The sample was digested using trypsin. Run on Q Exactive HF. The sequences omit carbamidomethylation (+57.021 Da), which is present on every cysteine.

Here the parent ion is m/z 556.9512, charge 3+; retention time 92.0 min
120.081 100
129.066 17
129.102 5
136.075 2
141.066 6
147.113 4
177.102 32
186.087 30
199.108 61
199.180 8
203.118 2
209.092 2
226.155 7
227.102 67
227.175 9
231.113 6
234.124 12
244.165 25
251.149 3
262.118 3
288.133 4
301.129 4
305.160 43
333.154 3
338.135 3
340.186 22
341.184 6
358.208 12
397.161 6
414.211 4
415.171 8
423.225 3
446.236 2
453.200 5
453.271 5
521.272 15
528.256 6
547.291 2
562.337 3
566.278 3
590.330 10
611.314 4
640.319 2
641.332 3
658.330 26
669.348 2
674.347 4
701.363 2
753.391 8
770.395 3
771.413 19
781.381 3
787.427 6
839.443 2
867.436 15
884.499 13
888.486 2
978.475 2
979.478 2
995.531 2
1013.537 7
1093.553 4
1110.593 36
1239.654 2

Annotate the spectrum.
y1 at 147.113; y2 at 244.165; y3 at 358.208; y4 at 521.272; y5 at 658.330; y6 at 771.413; y7 at 884.499; y8 at 1013.537; y9 at 1110.593; b2 at 129.066; b3 at 186.087; b4 at 333.154; y1-H2O at 129.102; y2-H2O at 226.155; y3-NH3 at 341.184; y8-H2O at 995.531; y9-NH3²⁺ at 547.291; y10-H2O²⁺ at 611.314; a4 at 305.160; int PE-CO at 199.108; int II-CO at 199.180; int PE-H2O at 209.092; int PE at 227.102; int II at 227.175; int IH at 251.149; int GGF at 262.118; int HY at 301.129; int PEI at 340.186; int IHY at 414.211; int HYN at 415.171; int PEPE at 453.200; int PEII at 453.271; int IHYN at 528.256; int PEPEI at 566.278; int PEIIH at 590.330; int PEIIHY at 753.391; immonium F at 120.081; immonium Y at 136.075

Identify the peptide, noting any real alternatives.
1. AGGFPEPEIIHYNPK, very strong

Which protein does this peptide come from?
NAD-dependent epimerase/dehydratase domain-containing protein (LOC100799721, I1NBQ4), residues 334 to 348 (shared; other genes: 2).

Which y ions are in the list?
y1, y2, y3, y4, y5, y6, y7, y8 and y9.